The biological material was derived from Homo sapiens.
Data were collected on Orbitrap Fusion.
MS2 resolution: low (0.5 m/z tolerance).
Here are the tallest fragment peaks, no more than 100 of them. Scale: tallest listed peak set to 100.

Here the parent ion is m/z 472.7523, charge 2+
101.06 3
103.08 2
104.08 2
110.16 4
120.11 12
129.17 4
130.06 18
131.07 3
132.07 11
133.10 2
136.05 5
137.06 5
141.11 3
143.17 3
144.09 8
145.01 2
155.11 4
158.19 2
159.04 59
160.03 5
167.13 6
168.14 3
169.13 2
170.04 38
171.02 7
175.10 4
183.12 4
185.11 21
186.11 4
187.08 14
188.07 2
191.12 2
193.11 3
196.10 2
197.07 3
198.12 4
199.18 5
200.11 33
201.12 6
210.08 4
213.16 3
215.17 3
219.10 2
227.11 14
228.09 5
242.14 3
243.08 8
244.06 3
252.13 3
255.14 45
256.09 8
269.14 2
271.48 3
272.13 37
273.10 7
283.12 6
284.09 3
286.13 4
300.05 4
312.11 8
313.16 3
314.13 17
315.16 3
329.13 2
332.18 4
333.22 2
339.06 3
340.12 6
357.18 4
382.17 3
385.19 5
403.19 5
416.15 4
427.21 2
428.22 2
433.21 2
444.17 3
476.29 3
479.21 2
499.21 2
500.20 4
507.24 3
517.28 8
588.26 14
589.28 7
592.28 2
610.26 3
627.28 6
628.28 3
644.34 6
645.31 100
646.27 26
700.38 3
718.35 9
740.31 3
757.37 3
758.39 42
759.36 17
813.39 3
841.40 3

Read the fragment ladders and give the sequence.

With a charge of 2+, the precursor at m/z 472.7523 amounts to 943.490 Da as a neutral molecule.

Series: y; read from: C-terminus; start: water plus a proton (19.018):
y? 185.11: +166.09 = a gap, not read here
y? 332.18: +147.07 = F
y? 403.19: +71.01 = A
y? 517.28: +114.09 = N
y? 588.26: +70.98 = A
y? 645.31: +57.05 = G
y? 758.39: +113.08 = L/I
Last y ion to MH+: 186.11 = W

Starting from a proton (1.007), the b series reads from the N-terminus:
b? 357.18: +356.17 = a gap, not read here
b? 428.22: +71.04 = A

These steps get as far as WLGANAF[166.09 Da], leaving the gaps open. Read L as L or I.

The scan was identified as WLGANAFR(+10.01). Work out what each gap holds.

166.09 Da is R(+10.01), whose residues add up to 166.109.
Peptide mass: 943.490 Da (calculated).

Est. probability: 99%
Peak annotations: F immonium 120.11 | y1-H2O 167.13 | y1 185.11 | a2 272.13 | y2-H2O 314.13 | y2 332.18 | b3 357.18 | y3-H2O 385.19 | y3 403.19 | b4 428.22 | y4-NH3 500.20 | y4 517.28 | y5 588.26 | y5 isotope 589.28 | y6 645.31 | y6 isotope 646.27 | y7 758.39 | y7 isotope 759.36